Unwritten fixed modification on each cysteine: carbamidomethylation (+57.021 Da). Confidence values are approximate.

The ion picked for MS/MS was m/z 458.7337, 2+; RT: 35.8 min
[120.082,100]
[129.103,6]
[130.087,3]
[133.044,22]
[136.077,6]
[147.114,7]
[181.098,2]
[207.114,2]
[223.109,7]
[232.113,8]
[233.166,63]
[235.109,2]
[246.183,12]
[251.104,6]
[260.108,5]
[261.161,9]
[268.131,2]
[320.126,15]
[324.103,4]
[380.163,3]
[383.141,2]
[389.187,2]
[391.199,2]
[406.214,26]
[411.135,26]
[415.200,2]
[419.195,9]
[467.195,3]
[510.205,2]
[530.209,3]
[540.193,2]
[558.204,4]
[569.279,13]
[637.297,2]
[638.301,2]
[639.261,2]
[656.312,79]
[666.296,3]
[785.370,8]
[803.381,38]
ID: LFSYCVK (almost certain, 99%)
Molecular formula: C43H65N9O11S
Cleavages seen: 6 of 6
Stretches of unproven order: none
Fragment ions: 120.082 imm(F), 129.103 y1-H2O, 130.087 y1-NH3, 133.044 imm(C(cam)), 136.077 imm(Y), 147.114 y1, 207.114 internal-FS-CO, 223.109 internal-SY-CO, 232.113 internal-CV-CO, 233.166 a2, 235.109 internal-FS, 246.183 y2, 251.104 internal-SY, 260.108 internal-CV, 261.161 b2, 324.103 internal-YC, 389.187 y3-NH3, 406.214 y3, 411.135 internal-SYC, 510.205 internal-SYCV, 558.204 internal-FSYC, 569.279 y4, 638.301 y5-H2O, 656.312 y5, 785.370 y6-H2O, 803.381 y6

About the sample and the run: The enzyme used for digestion was trypsin. Run on Orbitrap Exploris 480, fragmented with HCD.